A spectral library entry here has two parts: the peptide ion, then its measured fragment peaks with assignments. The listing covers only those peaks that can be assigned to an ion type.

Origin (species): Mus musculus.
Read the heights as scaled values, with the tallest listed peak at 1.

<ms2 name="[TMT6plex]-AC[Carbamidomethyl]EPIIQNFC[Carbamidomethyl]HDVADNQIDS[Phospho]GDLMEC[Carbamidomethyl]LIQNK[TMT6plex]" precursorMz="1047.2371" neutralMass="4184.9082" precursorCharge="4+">
<mass>618.379 230.171 490.320 800.422 590.282 857.900 731.464 376.277 913.504 601.352 1000.468 907.435 1121.518 1041.563 772.425 1004.579 1057.489 942.953 687.335 844.548 461.239 1155.615 562.287 1133.621 246.128 110.072 1302.676 1462.705 600.369 301.208 1113.009 849.389 473.293 413.125 133.044 243.109 290.081 885.510 274.123 421.122 253.094 261.091 1264.663 242.150 272.071 714.438</mass>
<ab>1.000 0.846 0.801 0.750 0.724 0.685 0.546 0.525 0.502 0.363 0.304 0.292 0.257 0.254 0.230 0.219 0.217 0.202 0.200 0.197 0.197 0.177 0.175 0.163 0.158 0.158 0.155 0.138 0.127 0.126 0.115 0.113 0.111 0.108 0.107 0.103 0.103 0.102 0.099 0.097 0.094 0.087 0.074 0.073 0.072 0.063</ab>
<annotation>"y3" "whole tag" "y2" "b5" "b3" "b12²⁺" "y4" "y1" "b6" "y3-NH3" "b15²⁺" "b13²⁺" "b17²⁺" "b7" "a5" "y6" "b16²⁺" "b14²⁺" "b4" "y5" "b2" "b8" "a3" "y7" "internal-C[Carbamidomethyl]L-CO" "immonium H" "b9" "b10" "y3-H2O" "b1" "b17-NH3²⁺" "b12-NH3²⁺" "y2-NH3" "internal-C[Carbamidomethyl]HD" "immonium C(cam)" "internal-QN" "internal-C[Carbamidomethyl]E" "a6" "internal-C[Carbamidomethyl]L" "internal-MEC[Carbamidomethyl]" "internal-HD" "internal-ME" "y8" "internal-IQ" "internal-C[Carbamidomethyl]E-H2O" "y4-NH3"</annotation>
</ms2>
Confidence: 0.99